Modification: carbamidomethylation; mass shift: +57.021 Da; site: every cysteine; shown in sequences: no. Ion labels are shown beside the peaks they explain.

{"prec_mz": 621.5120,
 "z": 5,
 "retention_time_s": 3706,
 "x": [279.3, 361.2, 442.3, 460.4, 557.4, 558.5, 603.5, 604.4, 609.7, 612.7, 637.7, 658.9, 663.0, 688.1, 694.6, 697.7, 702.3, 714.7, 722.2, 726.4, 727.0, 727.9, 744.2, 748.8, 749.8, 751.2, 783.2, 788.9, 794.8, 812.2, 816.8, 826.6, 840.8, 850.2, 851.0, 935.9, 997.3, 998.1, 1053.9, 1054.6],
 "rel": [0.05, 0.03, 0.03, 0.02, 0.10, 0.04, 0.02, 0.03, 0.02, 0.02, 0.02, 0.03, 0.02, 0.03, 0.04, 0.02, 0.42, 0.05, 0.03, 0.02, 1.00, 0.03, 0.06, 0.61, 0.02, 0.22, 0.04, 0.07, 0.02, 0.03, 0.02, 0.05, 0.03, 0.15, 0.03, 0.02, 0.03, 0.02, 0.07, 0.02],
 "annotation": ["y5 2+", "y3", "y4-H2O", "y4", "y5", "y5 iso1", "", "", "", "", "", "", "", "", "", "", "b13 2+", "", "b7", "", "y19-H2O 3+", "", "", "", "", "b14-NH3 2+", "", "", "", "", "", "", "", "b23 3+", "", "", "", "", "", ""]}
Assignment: LSVGVEHADDLEHDFEQALKEIAPVSVR (confidence 90%)
Modifications: none
Molecular formula: C136H215N37O46
Calculated mass: 3102.5622 Da
Precursor error: -12.4 ppm
Intensity explained: 59%
Cleavages seen: 5 of 27
Measured neutral mass: 3102.524 Da
Order taken from the database: L1-H7, A8-H13, D14-A23, S26-R28

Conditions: Taxonomy: Bacillus subtilis subsp. subtilis str. 168. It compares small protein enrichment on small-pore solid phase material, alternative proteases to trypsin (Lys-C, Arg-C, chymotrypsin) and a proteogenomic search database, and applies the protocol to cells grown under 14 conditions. Conditions of this sample: strain: 168 trp+; material: cells (intracellular proteins); extract: Arg-C digest; method: LTQ Orbitrap Elite, CID. Peptides were produced with trypsin as the protease. Fragmented using CID. Fragment masses are of low resolution, good to about 0.5 m/z.